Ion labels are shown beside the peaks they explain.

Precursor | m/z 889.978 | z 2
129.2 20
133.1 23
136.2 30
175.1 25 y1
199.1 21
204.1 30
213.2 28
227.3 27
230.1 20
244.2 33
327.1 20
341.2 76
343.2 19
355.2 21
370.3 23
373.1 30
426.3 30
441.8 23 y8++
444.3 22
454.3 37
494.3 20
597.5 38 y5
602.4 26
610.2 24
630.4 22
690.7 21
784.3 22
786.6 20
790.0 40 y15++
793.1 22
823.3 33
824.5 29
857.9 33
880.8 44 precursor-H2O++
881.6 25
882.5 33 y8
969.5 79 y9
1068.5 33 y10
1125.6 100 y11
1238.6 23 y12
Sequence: VTPDQLGVSAVDAHTLR
How sure: 0.99
Monoisotopic mass: 1777.9323 Da
Intensity explained: 35%
Backbone bonds with an ion: 8 of 16

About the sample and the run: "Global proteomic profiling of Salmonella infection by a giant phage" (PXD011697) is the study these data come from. Origin (species): Salmonella phage SPN3US. The sample: material: cells; medium: M9CA medium with glucose. The sample was digested using trypsin. MS used: Orbitrap Fusion Lumos. Fragments were measured at unit resolution, so match them within 0.5 m/z.